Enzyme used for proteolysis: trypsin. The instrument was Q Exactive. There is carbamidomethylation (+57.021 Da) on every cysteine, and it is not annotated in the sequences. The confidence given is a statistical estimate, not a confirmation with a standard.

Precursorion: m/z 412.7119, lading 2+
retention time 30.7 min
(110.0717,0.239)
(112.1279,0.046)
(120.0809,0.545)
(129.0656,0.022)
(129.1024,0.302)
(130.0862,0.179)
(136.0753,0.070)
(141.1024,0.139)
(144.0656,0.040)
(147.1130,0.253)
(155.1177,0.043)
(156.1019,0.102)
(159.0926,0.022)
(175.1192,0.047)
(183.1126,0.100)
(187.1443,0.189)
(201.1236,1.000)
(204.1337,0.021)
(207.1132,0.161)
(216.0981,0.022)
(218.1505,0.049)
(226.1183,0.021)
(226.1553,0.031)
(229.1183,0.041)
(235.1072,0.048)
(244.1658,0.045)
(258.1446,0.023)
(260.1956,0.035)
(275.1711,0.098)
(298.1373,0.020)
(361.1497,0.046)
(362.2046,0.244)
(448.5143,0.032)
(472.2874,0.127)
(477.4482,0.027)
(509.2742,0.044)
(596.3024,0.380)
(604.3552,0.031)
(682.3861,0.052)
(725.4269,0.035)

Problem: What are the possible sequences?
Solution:
1. DISFSGAK [99%]

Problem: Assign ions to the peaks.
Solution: immonium F = 120.0809; GA internal = 129.0656; y1-18 = 129.1024; y1-17 = 130.0862; y1 = 147.1130; a2 = 201.1236; SF-28 internal = 207.1132; SGA internal = 216.0981; y2 = 218.1505; b2 = 229.1183; SF internal = 235.1072; y3-17 = 258.1446; y3 = 275.1711; b3-18 = 298.1373; y4 = 362.2046; y5 = 509.2742; y6 = 596.3024

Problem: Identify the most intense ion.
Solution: Peak at m/z 201.1236, assigned a2: the first 2 residues (DI), charge 1+, minus CO.

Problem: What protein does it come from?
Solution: PilZ domain-containing protein (HMPREF9195_01246, A0AA87NM36, Treponema medium), residues 187 to 194; it is shared, with other genes numbering 1.

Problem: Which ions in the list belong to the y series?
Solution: y1, y2, y3, y4, y5 and y6.